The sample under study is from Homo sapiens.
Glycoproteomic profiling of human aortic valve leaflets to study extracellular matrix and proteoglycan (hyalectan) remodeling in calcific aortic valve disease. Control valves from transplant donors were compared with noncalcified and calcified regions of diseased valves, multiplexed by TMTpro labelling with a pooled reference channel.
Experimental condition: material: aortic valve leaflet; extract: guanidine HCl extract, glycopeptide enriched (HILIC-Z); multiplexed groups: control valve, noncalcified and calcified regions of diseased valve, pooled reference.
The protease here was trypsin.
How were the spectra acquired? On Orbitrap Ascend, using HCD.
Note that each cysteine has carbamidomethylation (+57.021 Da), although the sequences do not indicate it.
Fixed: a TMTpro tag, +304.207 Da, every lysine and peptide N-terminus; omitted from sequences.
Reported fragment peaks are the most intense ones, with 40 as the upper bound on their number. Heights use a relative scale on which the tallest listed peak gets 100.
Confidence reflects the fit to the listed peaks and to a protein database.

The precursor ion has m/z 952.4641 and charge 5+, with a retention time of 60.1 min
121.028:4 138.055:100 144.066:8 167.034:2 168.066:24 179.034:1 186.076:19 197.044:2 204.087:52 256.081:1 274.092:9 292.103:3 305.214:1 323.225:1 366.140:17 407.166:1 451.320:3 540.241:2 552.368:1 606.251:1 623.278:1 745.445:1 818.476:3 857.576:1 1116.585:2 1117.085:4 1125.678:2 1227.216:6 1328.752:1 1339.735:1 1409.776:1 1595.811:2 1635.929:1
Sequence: LLQVVYLHSNNITK, glycosylated (about 2508 Da of glycan, composition uncertain) (0.90)
Observed mass: 4757.284 Da
Marked peaks: 138.055 -> ox HexNAc fragment, 144.066 -> ox HexNAc fragment, 168.066 -> ox HexNAc-2H2O, 186.076 -> ox HexNAc-H2O, 204.087 -> ox HexNAc, 305.214 -> whole tag, 366.140 -> ox HexHexNAc, 451.320 -> y1, 552.368 -> y2, 818.476 -> Y1+++, 857.576 -> b5, 1125.678 -> Y0++, 1227.216 -> Y1++, 1328.752 -> Y2++, 1409.776 -> Y3++